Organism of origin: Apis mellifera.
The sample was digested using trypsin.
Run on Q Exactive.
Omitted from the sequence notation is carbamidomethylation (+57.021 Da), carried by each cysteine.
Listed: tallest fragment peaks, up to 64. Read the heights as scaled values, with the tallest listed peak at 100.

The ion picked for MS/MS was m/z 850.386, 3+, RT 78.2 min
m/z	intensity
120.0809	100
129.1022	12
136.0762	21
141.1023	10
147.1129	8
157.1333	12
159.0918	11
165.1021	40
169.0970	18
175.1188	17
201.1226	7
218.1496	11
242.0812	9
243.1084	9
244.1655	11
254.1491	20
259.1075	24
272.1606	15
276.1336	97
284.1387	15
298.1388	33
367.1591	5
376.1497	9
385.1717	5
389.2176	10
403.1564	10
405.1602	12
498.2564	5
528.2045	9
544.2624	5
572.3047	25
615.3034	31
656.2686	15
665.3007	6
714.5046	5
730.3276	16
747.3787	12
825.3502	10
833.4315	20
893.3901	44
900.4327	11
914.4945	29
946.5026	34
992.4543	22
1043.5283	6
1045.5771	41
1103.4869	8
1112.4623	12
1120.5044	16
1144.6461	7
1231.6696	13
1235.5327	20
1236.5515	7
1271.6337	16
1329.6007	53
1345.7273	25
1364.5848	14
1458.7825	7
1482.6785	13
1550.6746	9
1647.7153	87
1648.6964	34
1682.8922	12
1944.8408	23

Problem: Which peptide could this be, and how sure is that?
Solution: FQISEPAEPWEDQVYDATMHR
Confidence: 99%
Alternative assignments: none in contention

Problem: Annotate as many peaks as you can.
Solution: 120.0809 is immonium F, 276.1336 is b2, 1647.7153 is y13, 893.3901 is y7, 298.1388 is int. EPA, 615.3034 is y5, 259.1075 is b2-NH3, 1944.8408 is y16, 992.4543 is y8, 136.0762 is immonium Y, 1235.5327 is y10, 169.0970 is int. PA, 175.1188 is y1, 1120.5044 is y9, 730.3276 is y6, 656.2686 is int. PWEDQ, 284.1387 is int. PW, 1364.5848 is y11, 159.0918 is immonium W, 141.1023 is int. PA-CO, 389.2176 is b3, 528.2045 is int. PWED, 1550.6746 is y12, 1103.4869 is y9-NH3, 201.1226 is int. IS, 544.2624 is y4, 385.1717 is int. SEPA

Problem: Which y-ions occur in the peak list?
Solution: y1, y4, y5, y6, y7, y8, y9, y10, y11, y12, y13 and y16.